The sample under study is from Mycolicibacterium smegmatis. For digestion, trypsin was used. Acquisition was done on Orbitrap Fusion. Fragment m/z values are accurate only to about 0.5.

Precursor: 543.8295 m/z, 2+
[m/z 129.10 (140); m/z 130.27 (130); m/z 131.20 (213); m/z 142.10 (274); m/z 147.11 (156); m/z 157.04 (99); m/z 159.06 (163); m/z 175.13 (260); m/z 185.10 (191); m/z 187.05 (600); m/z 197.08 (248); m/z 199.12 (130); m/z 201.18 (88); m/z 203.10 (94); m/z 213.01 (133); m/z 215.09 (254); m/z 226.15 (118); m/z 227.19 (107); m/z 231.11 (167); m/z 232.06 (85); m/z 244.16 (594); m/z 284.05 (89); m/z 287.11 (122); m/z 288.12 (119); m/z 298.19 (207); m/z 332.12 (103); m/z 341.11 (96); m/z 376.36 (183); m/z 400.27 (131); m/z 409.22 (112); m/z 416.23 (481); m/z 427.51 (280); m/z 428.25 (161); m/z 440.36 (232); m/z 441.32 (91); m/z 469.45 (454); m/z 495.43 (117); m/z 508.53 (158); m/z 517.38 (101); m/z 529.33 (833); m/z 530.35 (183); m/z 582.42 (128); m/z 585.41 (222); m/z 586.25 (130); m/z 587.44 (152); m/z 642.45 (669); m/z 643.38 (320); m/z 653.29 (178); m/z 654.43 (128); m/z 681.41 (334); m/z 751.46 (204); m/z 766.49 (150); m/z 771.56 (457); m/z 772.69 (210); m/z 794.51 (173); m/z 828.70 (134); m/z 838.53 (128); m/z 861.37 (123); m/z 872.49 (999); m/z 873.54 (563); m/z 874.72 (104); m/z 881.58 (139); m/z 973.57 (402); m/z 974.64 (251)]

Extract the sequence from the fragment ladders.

The neutral mass of the precursor (m/z 543.8295, 2+) is 1085.644 Da.

Stepping through the y ions from the C-terminus, beginning from water plus a proton (19.018):
y1 175.13: +156.11 = R
y3 416.23: +241.10 = a gap that may be K/Q + L/I (this step gives no order)
y4 529.33: +113.10 = L/I
y5 642.45: +113.12 = L/I
y6 771.56: +129.11 = E
y7 872.49: +100.93 = T
y8 973.57: +101.08 = T
From the last y ion to the whole peptide (MH+): 113.08 = L/I

Together the steps give LTTELL[241.10]R, with each open stretch written as its mass. Mass does not tell L from I, so L stands for either.

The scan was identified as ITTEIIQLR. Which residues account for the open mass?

- QL: calculated 241.143, observed 241.10
Whole peptide: calculated 1085.644 Da, measured 1085.644.

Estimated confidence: 99%
Ion assignments: 175.13 is y1, 187.05 is a2, 197.08 is b2-H2O, 215.09 is b2, 298.19 is b3-H2O, 416.23 is y3, 529.33 is y4, 530.35 is y4 13C, 642.45 is y5, 643.38 is y5 13C, 653.29 is b6-H2O, 771.56 is y6, 772.69 is y6 13C, 872.49 is y7, 873.54 is y7 13C, 973.57 is y8, 974.64 is y8 13C